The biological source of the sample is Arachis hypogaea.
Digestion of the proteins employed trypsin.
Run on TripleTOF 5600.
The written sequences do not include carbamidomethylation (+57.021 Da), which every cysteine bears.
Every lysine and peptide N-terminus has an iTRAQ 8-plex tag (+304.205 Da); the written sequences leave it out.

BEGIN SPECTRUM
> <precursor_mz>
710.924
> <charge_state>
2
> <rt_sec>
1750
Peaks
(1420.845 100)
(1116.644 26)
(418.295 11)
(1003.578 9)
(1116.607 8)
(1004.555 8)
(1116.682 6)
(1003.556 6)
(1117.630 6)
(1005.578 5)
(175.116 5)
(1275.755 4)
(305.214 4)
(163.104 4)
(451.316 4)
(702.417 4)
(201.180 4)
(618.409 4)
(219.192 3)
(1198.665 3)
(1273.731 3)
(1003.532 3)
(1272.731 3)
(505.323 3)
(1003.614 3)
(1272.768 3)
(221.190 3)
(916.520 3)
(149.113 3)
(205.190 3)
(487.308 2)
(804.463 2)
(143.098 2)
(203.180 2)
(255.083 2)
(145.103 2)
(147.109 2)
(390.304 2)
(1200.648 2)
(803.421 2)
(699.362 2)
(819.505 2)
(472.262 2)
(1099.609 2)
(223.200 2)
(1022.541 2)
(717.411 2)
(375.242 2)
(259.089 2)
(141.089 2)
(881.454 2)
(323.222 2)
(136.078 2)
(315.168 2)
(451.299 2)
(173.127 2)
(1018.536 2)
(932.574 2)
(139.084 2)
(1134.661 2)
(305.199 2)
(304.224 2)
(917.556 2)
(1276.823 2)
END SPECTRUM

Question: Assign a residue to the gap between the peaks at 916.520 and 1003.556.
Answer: It works out to 87.036, which fits serine (S) (residue mass 87.032).

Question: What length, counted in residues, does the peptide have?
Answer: Residues: 10.

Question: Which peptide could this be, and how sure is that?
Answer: LSLSNINSLR
ID confidence: 99%

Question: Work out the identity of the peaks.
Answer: {"precursor": 1420.845, "b1": 418.295, "b8-NH3": 1116.607, "y9": 1003.556, "y1": 175.116, "intact tag": 305.214, "precursor-NH3++": 702.417, "b3": 618.409, "b2": 505.323, "y8": 916.520, "a1": 390.304, "y7": 803.421, "y3": 375.242, "b6": 932.574}